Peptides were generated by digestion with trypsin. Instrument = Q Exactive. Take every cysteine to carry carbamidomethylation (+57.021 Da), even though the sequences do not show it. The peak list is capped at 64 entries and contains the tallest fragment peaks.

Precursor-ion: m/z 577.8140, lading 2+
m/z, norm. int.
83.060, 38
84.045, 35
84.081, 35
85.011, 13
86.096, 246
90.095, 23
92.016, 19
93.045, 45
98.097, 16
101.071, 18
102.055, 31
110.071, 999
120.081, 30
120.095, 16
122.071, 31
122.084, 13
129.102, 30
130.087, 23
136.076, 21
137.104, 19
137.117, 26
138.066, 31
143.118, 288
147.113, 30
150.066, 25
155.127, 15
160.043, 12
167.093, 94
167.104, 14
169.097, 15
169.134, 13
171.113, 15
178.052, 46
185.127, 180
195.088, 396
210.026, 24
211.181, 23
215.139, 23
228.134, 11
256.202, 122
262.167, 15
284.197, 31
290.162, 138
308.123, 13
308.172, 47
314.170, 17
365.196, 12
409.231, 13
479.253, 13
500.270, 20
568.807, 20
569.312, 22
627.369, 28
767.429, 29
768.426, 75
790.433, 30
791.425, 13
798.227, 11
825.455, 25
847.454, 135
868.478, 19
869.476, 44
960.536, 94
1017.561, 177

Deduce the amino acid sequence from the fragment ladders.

The precursor at m/z 577.8140 with charge 2+ has a neutral mass of 1153.613 Da.

Here is the y series, read from the C-terminus and starting from water plus a proton (19.018):
y1 185.127: +166.109 = R(+10.01)
y2 314.170: +129.043 = E
y? 627.369: +313.199 = a gap of unknown composition
y? 790.433: +163.064 = Y
y? 847.454: +57.021 = G
y? 960.536: +113.082 = L/I
y? 1017.561: +57.025 = G
The gap from the last y ion to the whole peptide (MH+) is 137.06, which corresponds to H

b ions read from the N-terminal end; the starting point is a proton (1.007):
b2 195.088: +194.081 = a gap that fits G + H (order open)
b3 308.172: +113.084 = L/I
b4 365.196: +57.024 = G

These singly charged ions give only part of the sequence: HGLGY[313.199 Da]ER(+10.01). Mass does not tell L from I, so L stands for either.

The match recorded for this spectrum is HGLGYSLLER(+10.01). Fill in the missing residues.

SLL weighs 313.200, for the gap of 313.199.
Total: 1153.612 Da calculated, 1153.613 Da from the precursor.

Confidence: 0.99
Labelled peaks:
84.045 → immonium E-H2O
86.096 → immonium L/I
102.055 → immonium E
110.071 → immonium H
136.076 → immonium Y
143.118 → internal-GL-CO
167.093 → a2
171.113 → internal-GL
185.127 → y1
195.088 → b2
228.134 → internal-GLG
290.162 → b3-H2O
308.123 → internal-GYS
308.172 → b3
314.170 → y2
365.196 → b4
568.807 → p-H2O++
569.312 → p-H2O++ iso1
627.369 → y5
790.433 → y6
847.454 → y7
960.536 → y8
1017.561 → y9